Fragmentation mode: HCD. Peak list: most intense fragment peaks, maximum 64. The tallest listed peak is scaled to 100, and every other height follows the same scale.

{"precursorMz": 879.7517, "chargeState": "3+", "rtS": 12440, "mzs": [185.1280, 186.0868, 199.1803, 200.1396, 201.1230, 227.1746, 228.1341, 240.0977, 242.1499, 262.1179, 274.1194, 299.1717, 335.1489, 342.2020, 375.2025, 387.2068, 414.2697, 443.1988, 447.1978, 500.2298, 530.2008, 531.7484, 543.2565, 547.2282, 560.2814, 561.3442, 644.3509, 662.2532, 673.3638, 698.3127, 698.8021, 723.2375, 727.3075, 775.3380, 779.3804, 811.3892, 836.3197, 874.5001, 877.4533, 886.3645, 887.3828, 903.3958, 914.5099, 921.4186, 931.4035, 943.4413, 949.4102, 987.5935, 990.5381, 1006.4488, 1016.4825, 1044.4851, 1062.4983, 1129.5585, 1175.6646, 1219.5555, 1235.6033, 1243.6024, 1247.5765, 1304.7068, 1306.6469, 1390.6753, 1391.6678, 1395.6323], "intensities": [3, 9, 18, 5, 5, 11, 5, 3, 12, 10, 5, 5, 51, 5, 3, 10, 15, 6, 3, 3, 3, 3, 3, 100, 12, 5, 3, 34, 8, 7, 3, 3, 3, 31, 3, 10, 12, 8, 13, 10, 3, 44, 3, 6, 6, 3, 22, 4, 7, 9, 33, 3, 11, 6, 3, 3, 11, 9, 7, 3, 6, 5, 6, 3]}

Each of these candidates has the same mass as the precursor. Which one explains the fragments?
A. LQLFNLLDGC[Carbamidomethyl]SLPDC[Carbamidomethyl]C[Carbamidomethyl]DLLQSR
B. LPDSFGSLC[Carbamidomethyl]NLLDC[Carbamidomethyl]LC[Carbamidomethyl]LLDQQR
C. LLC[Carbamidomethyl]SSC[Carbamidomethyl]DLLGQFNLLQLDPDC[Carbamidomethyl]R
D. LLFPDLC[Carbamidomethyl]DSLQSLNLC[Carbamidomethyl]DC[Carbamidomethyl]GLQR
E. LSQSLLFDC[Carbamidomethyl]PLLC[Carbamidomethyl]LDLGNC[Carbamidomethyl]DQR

Option C: LLC[Carbamidomethyl]SSC[Carbamidomethyl]DLLGQFNLLQLDPDC[Carbamidomethyl]R. A count of matched b and y ions gives 1 for A, 1 for B, 16 for C, 1 for D and 1 for E.

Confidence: 99%
Ions assigned:
186.0868,int GQ
199.1803,a_2
200.1396,int NL-CO
227.1746,b_2
228.1341,int NL
242.1499,int LQ
262.1179,int FN
274.1194,y_4^2+
299.1717,int LGQ
335.1489,y_2
342.2020,int DLL
375.2025,int FNL
387.2068,b_3
443.1988,y_7-H2O^2+
447.1978,int GQFN
500.2298,y_8-NH3^2+
530.2008,y_4-NH3
543.2565,b_5-H2O
547.2282,y_4
662.2532,y_5
775.3380,y_6
779.3804,y_13-H2O^2+
836.3197,b_7
886.3645,y_7-NH3
903.3958,y_7
921.4186,a_8
931.4035,b_8-H2O
949.4102,b_8
1016.4825,y_8
1044.4851,b_9-H2O
1062.4983,b_9
1129.5585,y_9
1243.6024,y_10
1247.5765,b_11
1390.6753,y_11
1391.6678,y_11 isotope